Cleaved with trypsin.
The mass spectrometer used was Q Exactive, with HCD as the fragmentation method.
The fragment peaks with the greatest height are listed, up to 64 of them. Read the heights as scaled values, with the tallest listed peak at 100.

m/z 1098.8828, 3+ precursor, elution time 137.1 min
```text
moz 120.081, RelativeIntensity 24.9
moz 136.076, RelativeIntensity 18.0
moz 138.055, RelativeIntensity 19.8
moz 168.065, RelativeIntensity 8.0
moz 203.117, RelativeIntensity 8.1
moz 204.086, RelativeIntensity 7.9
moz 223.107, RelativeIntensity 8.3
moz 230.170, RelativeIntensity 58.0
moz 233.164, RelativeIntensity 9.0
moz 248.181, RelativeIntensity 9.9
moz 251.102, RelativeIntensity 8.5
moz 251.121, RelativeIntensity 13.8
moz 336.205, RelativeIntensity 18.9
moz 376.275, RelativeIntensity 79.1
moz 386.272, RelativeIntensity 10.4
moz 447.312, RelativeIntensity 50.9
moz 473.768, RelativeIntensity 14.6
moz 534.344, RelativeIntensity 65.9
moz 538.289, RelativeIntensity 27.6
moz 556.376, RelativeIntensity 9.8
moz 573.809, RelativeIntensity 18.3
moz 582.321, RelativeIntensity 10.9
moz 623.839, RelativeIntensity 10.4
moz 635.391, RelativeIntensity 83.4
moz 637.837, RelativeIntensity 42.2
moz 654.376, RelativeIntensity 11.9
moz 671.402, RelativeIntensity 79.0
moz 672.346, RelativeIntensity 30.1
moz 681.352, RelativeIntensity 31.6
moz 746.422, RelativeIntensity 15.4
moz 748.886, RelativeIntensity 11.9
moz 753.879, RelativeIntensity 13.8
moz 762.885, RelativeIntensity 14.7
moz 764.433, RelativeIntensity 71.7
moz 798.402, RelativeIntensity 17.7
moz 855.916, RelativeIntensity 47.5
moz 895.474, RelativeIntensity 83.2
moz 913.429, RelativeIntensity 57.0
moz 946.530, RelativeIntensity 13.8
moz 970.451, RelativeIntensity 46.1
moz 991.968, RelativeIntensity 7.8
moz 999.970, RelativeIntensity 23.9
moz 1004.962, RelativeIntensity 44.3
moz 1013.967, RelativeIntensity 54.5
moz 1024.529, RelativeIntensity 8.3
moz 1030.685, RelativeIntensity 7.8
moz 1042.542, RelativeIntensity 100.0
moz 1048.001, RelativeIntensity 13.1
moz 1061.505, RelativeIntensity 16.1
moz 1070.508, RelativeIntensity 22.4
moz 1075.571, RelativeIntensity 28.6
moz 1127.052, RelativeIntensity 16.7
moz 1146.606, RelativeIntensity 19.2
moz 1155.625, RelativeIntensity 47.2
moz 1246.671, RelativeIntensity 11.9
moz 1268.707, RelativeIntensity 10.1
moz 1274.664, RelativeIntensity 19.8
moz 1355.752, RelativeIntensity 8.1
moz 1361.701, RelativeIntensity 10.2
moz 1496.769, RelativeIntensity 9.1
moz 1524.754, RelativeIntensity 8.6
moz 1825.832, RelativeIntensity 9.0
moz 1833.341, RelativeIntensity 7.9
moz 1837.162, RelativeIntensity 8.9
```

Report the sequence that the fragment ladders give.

For precursor m/z 1098.8828 and charge 3+: neutral mass 3293.627 Da.

y series read C-terminus first; origin at water plus a proton (19.018):
y1 376.275: +357.257 = K(+229.16)
y2 447.312: +71.037 = A
y3 534.344: +87.032 = S
y4 635.391: +101.047 = T
y5 764.433: +129.042 = E
y6 895.474: +131.041 = M
y7 1042.542: +147.068 = F
y8 1155.625: +113.083 = L/I
y9 1268.707: +113.082 = L/I
y10 1355.752: +87.045 = S
Gap from the last y ion to MH+: 1938.88 = a stretch of undetermined residues

With a proton (1.007) as the starting point, the b ladder from the N-terminus reads:
b1 386.272: +385.265 = R with the terminal +229.16
b3 556.376: +170.104 = maybe A + V, or G + L/I; order not shown
b4 671.402: +115.026 = D
b6 946.530: +275.128 = maybe F + Q; order not shown
b7 1075.571: +129.041 = E
b8 1146.606: +71.035 = A
b9 1274.664: +128.058 = Q
b10 1361.701: +87.037 = S
b11 1524.754: +163.053 = Y

b 1524.754 plus y 1355.752 differs from the neutral mass plus two protons by 415.14 = a stretch of undetermined residues

Together the steps give (tmt)-R[170.104]D[275.128]EAQSY[415.14]SLLFMETSAK(tmt), with each open stretch written as its mass. Any L could be I.

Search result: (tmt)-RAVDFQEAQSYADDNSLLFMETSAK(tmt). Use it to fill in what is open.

170.104 = AV (calculated 170.106)
275.128 = FQ (calculated 275.127)
415.14 = ADDN (calculated 415.134)
The whole peptide comes to 3293.628 Da, against 3293.627 measured.

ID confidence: high
Matched peaks:
imm(F): 120.081
imm(Y): 136.076
int. SY-28: 223.107
intact tag: 230.170
int. SY: 251.102
b4(2+): 336.205
y1: 376.275
b1: 386.272
y2: 447.312
b6(2+): 473.768
y3: 534.344
b7(2+): 538.289
b3: 556.376
b8(2+): 573.809
y4: 635.391
b9(2+): 637.837
b4-17: 654.376
b4: 671.402
b10-18(2+): 672.346
b10(2+): 681.352
y5-18: 746.422
b11-18(2+): 753.879
b11(2+): 762.885
y5: 764.433
b12(2+): 798.402
b13(2+): 855.916
y6: 895.474
b14(2+): 913.429
b6: 946.530
b15(2+): 970.451
b16-18(2+): 1004.962
b16(2+): 1013.967
y7-18: 1024.529
y7: 1042.542
b17-18(2+): 1061.505
b17(2+): 1070.508
b7: 1075.571
b18(2+): 1127.052
b8: 1146.606
y8: 1155.625
a9: 1246.671
y9: 1268.707
b9: 1274.664
y10: 1355.752
b10: 1361.701
a11: 1496.769
b11: 1524.754